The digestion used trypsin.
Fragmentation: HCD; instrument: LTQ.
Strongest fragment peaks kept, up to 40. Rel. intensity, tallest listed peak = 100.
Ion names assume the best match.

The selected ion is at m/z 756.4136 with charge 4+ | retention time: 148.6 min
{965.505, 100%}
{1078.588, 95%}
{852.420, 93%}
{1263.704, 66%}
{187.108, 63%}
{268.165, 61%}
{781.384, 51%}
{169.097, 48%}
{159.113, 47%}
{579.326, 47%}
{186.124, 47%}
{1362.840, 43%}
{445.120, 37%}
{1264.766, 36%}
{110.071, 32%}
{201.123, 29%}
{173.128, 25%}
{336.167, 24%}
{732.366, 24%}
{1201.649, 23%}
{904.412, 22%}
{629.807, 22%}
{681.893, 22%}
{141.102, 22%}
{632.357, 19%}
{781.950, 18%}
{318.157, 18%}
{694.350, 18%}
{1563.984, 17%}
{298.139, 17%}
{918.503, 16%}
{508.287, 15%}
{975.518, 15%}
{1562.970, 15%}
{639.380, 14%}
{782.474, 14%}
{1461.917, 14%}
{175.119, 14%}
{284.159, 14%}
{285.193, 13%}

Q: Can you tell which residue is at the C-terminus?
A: Residue: arginine (R).

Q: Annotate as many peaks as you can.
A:
imm H: 110.071
a2: 159.113
b2-H2O: 169.097
int(SL-CO): 173.128
y1: 175.119
b2: 187.108
int(SL): 201.123
b3-H2O: 268.165
int(SVP): 284.159
int(VK[+57.0215]): 285.193
int(PEA): 298.139
int(PTH-H2O): 318.157
int(PTH): 336.167
y4: 508.287
y5: 579.326
y11^2: 632.357
y12^2: 681.893
y6: 694.350
y7: 781.384
y14^2: 781.950
y8: 852.420
y9: 965.505
y10: 1078.588
y23^2: 1201.649
y11: 1263.704

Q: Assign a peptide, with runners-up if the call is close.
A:
- VSVPTHPEAVGDASLTVVK[+57.0215]LLASDAGLYR (prob. 90%)

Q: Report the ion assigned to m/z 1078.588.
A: m/z 1078.588: y10, the last 10 residues (LLASDAGLYR), charge 1+.

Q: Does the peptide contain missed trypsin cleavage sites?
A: No.